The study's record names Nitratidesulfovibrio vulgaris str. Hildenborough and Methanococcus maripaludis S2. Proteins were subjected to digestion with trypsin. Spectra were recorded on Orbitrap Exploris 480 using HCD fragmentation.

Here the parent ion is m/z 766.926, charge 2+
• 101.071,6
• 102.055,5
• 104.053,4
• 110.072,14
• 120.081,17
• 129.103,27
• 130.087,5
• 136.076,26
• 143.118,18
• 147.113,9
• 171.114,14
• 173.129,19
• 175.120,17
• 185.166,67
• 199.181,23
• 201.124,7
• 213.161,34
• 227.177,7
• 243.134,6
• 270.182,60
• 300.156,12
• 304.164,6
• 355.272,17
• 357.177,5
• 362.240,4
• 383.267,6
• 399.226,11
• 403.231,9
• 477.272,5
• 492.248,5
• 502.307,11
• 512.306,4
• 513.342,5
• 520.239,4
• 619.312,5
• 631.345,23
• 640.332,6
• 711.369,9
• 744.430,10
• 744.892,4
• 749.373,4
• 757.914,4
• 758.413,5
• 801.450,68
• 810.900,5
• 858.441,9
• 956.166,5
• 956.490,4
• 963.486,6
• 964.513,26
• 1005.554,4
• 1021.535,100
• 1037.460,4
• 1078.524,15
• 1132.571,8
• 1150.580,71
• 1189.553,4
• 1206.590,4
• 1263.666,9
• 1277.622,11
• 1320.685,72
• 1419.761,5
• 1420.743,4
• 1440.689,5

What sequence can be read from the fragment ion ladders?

Given a precursor m/z of 766.926 and a charge of 2+, the neutral mass equals 1531.837 Da.

Reading the y ions from the C-terminus, with water plus a proton (19.018) as the start:
y1 175.120: +156.102 = R
y2 304.164: +129.044 = E
y3 403.231: +99.067 = V
y5 631.345: +228.114 = perhaps D + L/I, or E + V (order unknown)
y6 744.430: +113.085 = L/I
y7 801.450: +57.020 = G
y8 964.513: +163.063 = Y
y9 1021.535: +57.022 = G
y10 1150.580: +129.045 = E
y11 1263.666: +113.086 = L/I
y12 1320.685: +57.019 = G
y13 1419.761: +99.076 = V
From the last y ion to the whole peptide (MH+): 113.08 = L/I

b ions in order from the N-terminus, measured from a proton (1.007):
b2 213.161: +212.154 = perhaps L/I + V (order unknown)
b3 270.182: +57.021 = G
b4 383.267: +113.085 = L/I
b5 512.306: +129.039 = E

These steps get as far as LVGLEGYGL<228.114>VER, leaving the gaps open. Leu and Ile weigh the same, so both are written L.

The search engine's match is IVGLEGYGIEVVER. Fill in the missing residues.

The gap of 228.114 is EV, calculated 228.111.
Peptide mass: 1531.825 Da (calculated).

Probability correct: 0.99
Peak identities: 175.120: y1, 304.164: y2, 403.231: y3, 631.345: y5, 744.430: y6, 801.450: y7, 964.513: y8, 1021.535: y9, 1150.580: y10, 1263.666: y11, 1320.685: y12, 1419.761: y13, 213.161: b2, 270.182: b3, 383.267: b4, 512.306: b5, 1132.571: y10-H2O, 185.166: a2, 355.272: a4, 757.914: precursor-H2O²⁺, 758.413: precursor-NH3²⁺, 143.118: internal GL-CO, 171.114: internal GL, 243.134: internal LE, 300.156: internal GLE, 357.177: internal GLEG, 399.226: internal VGLE, 102.055: immonium E, 136.076: immonium Y